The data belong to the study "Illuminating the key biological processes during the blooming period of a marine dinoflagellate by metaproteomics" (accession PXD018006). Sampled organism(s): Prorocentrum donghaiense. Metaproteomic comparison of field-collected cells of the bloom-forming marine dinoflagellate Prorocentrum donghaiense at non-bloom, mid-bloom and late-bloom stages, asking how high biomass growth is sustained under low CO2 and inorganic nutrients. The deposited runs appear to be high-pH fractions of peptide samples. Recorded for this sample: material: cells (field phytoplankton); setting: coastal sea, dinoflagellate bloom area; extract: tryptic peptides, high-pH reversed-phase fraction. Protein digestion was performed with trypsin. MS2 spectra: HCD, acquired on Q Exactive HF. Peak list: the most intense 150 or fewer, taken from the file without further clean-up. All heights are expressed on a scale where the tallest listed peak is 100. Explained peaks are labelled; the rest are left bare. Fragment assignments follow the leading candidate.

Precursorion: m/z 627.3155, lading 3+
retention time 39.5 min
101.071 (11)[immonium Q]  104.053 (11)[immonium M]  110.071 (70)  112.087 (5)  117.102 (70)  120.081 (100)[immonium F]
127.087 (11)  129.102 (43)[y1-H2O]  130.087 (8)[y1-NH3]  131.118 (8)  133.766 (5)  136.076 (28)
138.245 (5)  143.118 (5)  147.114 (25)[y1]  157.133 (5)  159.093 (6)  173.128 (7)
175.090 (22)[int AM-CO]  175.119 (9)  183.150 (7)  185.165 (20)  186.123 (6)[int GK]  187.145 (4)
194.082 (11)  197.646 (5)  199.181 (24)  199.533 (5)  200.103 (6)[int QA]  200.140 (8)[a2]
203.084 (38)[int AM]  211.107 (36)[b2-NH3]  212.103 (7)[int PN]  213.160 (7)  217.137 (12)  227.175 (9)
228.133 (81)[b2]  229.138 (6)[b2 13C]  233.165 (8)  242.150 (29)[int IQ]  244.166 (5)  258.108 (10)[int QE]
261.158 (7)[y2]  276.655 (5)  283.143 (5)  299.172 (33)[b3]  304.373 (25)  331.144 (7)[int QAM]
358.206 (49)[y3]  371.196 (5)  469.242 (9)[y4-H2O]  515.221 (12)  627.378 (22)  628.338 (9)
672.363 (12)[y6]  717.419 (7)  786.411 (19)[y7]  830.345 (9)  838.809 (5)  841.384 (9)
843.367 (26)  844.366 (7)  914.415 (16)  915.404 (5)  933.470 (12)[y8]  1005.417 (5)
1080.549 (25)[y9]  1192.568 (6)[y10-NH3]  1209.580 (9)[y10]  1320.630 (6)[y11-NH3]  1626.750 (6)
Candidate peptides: {"VQAMIQEFFNGKEPNK": "high, 99%"}
Calculated monoisotopic mass: 1878.9298 Da; Share of listed intensity explained: 55%; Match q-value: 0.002; Order not shown by the fragments: V1-Q2, M4-Q6, G11-E13